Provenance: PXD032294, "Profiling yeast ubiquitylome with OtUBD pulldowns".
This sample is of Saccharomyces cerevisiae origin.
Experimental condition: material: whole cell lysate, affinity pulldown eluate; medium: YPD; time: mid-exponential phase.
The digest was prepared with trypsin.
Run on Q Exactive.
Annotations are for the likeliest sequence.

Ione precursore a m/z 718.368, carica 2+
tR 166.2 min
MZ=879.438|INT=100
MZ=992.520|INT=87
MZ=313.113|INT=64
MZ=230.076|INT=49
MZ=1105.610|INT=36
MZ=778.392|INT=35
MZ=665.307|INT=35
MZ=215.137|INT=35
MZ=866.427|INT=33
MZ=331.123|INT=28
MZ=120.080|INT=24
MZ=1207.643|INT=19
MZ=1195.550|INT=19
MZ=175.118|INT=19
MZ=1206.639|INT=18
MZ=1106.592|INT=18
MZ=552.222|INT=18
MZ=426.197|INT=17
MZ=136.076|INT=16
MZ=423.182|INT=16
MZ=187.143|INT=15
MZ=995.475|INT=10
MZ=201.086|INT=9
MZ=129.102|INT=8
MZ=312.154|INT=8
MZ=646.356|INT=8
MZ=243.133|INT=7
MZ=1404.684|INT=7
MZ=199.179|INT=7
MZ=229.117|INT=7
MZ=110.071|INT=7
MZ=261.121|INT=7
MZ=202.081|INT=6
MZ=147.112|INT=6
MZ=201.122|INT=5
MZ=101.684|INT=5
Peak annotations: 879.438 y7, 992.520 y8, 313.113 b3-18, 230.076 b2, 1105.610 y9, 778.392 y6, 665.307 y5, 215.137 int TL, 331.123 b3, 175.118 y1, 552.222 y4, 426.197 b4-18, 423.182 y3, 187.143 int TL-28, 243.133 int LE, 202.081 a2
Possible identities:
#1 NDTLLTLLEC[+45.9877]VR - 99%
Monoisotopic mass: 1434.7211 Da; Matched intensity: 70%; Backbone bonds with an ion: 9 of 11; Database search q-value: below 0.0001; Protein match: DNA repair/transcription protein MET18/MMS19 (MET18, P40469)